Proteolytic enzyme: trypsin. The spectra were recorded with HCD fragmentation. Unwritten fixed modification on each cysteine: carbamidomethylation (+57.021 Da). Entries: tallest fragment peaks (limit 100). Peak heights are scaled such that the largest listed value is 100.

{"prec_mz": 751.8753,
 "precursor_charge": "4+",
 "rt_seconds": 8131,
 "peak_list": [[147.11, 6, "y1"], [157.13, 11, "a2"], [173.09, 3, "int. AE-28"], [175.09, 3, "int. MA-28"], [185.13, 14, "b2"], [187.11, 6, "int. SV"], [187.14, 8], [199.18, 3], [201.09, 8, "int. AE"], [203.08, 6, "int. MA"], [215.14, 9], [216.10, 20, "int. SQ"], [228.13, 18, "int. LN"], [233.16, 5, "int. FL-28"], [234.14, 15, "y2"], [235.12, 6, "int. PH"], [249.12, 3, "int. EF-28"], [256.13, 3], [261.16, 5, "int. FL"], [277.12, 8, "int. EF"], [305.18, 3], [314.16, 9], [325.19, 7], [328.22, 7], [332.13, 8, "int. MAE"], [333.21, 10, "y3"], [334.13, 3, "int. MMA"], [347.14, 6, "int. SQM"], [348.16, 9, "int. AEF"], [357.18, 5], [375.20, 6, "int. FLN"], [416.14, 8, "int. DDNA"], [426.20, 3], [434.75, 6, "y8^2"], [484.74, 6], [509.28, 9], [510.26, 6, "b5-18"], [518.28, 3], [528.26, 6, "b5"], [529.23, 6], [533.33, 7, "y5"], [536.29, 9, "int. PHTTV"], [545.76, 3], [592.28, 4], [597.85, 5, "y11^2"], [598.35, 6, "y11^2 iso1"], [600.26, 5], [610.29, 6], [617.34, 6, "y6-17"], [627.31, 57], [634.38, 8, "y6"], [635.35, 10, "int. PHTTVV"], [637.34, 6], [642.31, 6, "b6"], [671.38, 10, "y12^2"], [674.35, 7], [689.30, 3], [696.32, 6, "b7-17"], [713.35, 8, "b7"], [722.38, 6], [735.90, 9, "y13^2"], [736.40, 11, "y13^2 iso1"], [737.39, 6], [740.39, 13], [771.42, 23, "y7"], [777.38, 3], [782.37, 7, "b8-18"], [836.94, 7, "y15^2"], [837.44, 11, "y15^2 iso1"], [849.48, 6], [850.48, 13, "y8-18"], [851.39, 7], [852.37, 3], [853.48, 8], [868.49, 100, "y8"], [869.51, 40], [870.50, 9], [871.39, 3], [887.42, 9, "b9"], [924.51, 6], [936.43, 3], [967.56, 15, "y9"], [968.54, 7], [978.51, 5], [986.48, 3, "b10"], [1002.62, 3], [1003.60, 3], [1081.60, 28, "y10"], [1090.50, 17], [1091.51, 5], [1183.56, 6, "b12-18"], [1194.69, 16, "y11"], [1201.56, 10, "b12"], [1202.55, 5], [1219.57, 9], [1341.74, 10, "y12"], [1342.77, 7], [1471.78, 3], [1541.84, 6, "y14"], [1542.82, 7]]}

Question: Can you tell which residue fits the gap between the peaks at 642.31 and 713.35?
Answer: A residue mass of 71.04, that of alanine (A), matches the observed gap of 71.04.

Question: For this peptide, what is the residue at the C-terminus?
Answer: The residue is lysine (K).

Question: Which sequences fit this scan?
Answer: LAIDDNASSVSQMMAEFLNVPHTTVVSK
Confidence: 99%
Runners-up: none
Likely also present: TILICSAMEAEIALLPPEER, charge 3, m/z 752.72; its peaks: 215.14 -> b2 | 328.22 -> b3 | 627.31 -> y5 | 740.39 -> y6 | 853.48 -> y7 | 924.51 -> y8 | 1219.57 -> b11